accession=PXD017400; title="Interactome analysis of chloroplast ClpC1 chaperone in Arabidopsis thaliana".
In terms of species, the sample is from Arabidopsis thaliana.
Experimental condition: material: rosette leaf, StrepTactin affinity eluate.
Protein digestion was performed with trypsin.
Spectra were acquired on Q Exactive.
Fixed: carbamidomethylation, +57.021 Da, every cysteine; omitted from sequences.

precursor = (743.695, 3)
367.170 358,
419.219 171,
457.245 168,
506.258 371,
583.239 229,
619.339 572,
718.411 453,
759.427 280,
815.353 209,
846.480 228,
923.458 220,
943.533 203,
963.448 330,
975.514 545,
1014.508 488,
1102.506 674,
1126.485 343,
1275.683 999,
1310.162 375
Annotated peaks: 419.219 y4, 506.258 y5, 619.339 y6, 718.411 y7, 846.480 y8, 975.514 y9, 963.448 b9, 1126.485 b10, 583.239 b6-18
Leading candidate: (pyro)-QATTSEYKAYQEQVLSNSAK
Match probability: 90%
Modified residues: cyclisation to pyroglutamate on the N-terminus; Chemical formula: C96H149N25O36; Calculated mass: 2228.0597 Da; Share of listed intensity explained: 45%; Bond coverage: 8 of 19